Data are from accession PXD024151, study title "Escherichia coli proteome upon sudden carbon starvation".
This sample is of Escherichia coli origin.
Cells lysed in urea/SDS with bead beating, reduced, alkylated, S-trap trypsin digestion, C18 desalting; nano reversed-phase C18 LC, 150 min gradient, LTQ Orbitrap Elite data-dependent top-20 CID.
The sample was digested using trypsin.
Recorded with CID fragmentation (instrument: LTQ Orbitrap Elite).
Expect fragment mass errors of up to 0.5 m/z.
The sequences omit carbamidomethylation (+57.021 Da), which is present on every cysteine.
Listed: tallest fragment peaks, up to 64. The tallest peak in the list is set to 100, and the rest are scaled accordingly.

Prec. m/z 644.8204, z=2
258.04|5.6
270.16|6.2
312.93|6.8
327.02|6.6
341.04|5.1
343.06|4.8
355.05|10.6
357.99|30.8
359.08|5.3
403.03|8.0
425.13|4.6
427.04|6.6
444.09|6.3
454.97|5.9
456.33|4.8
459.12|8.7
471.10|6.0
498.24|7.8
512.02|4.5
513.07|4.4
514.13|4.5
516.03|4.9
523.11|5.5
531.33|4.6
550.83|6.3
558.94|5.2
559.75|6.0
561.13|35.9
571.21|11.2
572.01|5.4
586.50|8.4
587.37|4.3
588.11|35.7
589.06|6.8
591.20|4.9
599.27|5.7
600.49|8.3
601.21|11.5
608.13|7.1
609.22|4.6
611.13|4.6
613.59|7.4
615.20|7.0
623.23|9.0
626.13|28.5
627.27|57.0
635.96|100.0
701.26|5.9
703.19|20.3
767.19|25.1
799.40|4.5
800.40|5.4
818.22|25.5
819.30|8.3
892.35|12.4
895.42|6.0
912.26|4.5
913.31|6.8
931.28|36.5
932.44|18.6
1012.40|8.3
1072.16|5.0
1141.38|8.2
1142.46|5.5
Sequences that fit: {"NGWLDDEGVKR": 0.99}
PTMs: none
Chemical formula: C55H85N17O19
Monoisotopic mass: 1287.6208 Da
Error: +4.3 ppm
Intensity explained: 44%
Backbone bonds with an ion: 5 of 10
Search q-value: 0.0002
Observed mass: 1287.626 Da
What each peak is: 635.96 (precursor-H2O²⁺), 931.28 (y8), 588.11 (y5), 357.99 (b3), 818.22 (y7), 703.19 (y6), 932.44 (y8 M+1), 571.21 (y5-NH3), 459.12 (y4), 819.30 (y7 M+1), 589.06 (y5 M+1), 913.31 (y8-H2O), 471.10 (b4), 701.26 (b6), 359.08 (b3 M+1), 341.04 (b3-NH3)